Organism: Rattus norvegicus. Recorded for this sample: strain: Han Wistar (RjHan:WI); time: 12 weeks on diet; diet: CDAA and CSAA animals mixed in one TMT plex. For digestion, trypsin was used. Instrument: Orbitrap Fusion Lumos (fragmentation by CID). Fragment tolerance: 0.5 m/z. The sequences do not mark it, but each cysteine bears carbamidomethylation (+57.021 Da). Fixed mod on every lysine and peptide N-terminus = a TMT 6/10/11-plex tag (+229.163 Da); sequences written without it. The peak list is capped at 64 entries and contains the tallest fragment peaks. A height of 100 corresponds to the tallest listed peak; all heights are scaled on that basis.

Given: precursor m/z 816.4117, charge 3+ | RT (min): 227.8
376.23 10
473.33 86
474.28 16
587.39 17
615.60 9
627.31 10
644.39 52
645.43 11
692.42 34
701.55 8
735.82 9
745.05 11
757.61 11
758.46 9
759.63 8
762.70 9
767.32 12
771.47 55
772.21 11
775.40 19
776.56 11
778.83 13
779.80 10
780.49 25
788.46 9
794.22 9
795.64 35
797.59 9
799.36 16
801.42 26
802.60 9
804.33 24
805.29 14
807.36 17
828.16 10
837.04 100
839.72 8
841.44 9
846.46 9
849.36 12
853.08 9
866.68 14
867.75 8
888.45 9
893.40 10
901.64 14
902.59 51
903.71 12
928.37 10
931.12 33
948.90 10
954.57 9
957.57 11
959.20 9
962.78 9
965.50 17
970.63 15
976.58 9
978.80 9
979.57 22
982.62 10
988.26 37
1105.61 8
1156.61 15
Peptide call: YFD(-h2o)SFGDLSSASAIMGNPK
Estimated confidence: 0.30
Also possible: YFDS(-h2o)FGDLSSASAIMGNPK - 0.30; YFDSFGD(-h2o)LSSASAIMGNPK - 0.15
The site of the modification is ambiguous.
Measured neutral mass: 2446.213 Da
Assignments for the leading candidate:
ion	m/z
y1	376.23
y2	473.33
y2 isotope	474.28
y3	587.39
y4	644.39
y4 isotope	645.43
b11-H2O++	692.42
b11++	701.55
b12++	745.05
b13-H2O++	771.47
y5	775.40
y5 isotope	776.56
b14++	837.04
y6	888.45
b15++	902.59
b6	928.37
b16++	931.12
y17++	954.57
b17++	988.26
b8	1156.61